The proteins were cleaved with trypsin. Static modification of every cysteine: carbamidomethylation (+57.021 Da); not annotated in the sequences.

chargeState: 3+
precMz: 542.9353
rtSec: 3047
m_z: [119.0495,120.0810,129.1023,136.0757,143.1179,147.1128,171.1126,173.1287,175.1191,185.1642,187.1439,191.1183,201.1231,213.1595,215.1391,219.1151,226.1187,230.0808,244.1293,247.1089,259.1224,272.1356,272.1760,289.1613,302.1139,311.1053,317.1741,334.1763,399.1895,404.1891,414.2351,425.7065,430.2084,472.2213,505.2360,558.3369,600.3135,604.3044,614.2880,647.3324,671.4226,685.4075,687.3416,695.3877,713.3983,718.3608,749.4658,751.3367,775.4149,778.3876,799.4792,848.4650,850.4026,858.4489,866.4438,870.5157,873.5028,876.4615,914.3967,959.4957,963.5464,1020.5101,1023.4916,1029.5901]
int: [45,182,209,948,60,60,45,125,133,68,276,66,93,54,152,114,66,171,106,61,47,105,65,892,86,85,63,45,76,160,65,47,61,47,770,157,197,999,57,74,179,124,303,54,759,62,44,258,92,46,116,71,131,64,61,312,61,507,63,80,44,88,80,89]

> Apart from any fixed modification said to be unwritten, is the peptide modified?
Yes, it has oxidation on M8.

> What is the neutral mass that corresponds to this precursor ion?
1625.784 Da; that is (m/z − 1.00728) times 3.

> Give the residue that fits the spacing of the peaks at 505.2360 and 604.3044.
The spacing comes out at 99.0684. That corresponds to valine (V), residue mass 99.0684.

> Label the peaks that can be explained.
604.30	y5
136.08	Y immonium
289.16	y2
505.24	y4
713.40	b6
876.46	b7
687.34	y6-64
751.34	y6
600.31	b5
404.19	y3
175.12	y1
850.40	y7-64
173.13	int. VT-28
685.41	a6
219.12	int. M[+15.9949]V-28
244.13	b2
272.14	y2-17
201.12	int. VT
1020.51	y9-64
302.11	int. DW
311.11	int. YM[+15.9949]
1023.49	b8
959.50	b8-64
848.47	a7
226.12	b2-18
858.45	b7-18
914.40	y7
430.21	b3
247.11	int. M[+15.9949]V
143.12	int. IG-28
695.39	b6-18
472.22	int. DWIG
334.18	int. GLY
171.11	int. IG

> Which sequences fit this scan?
KDWIGLYM[+15.9949]VTDNR
Estimated confidence: secure

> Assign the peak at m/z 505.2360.
Assignment for m/z 505.2360: y4, i.e. the last 4 residues (TDNR), charge 1+.

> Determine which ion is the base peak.
What appears at m/z 604.3044 is y5, namely the last 5 residues (VTDNR), charge 1+.

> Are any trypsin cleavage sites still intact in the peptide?
The enzyme failed to cut after K1, giving a count of 1.